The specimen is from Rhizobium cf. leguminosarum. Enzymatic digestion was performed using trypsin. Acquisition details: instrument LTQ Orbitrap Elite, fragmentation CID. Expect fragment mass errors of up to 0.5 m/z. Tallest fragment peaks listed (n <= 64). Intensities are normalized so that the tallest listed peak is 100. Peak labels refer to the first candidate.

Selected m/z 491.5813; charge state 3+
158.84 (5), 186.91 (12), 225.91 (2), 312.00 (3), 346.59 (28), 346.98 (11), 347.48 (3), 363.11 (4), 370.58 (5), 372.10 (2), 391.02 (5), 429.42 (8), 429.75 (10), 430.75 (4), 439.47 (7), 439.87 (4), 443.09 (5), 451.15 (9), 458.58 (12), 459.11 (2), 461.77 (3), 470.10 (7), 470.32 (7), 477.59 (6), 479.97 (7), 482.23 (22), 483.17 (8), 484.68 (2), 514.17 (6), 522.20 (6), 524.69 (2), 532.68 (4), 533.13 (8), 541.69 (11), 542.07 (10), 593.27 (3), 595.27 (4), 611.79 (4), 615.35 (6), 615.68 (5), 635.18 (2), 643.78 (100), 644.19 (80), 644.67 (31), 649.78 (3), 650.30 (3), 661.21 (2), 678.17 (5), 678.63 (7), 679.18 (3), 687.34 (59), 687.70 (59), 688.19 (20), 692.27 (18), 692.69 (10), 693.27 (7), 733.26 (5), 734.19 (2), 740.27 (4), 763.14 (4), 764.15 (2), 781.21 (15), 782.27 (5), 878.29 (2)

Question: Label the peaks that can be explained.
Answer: y(2) +HR at 312.00, y(4) +GI at 482.23, y(5) +L at 595.27, y(6) +P at 692.27, y(6)^2 at 346.59, y(9)^2 +QM[+15.9949]D at 541.69, y(10)^2 +F at 615.35, y(11)^2 +G at 643.78, y(11)^3 at 429.75, y(12)^2 +S at 687.70, y(12)^3 at 458.58, b(2) +VS at 186.91, b(7) at 781.21, b(8) +P at 878.29, b(12)^2 at 649.78, y(9)-17^2 or y(9)-18^2 at 533.13, y(4) 13C at 483.17, b(7) 13C at 782.27

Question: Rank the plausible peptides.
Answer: VSGFQM[+15.9949]DPLGIHR
Certainty: almost certain, 99%

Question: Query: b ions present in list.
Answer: b2, b7, b8 and b12.

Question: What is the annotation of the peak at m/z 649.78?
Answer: It is b(12)^2 at m/z 649.78: the first 12 residues (VSGFQMDPLGIH), charge 2+.

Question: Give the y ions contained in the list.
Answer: y2, y4, y5, y6, y9, y10, y11 and y12.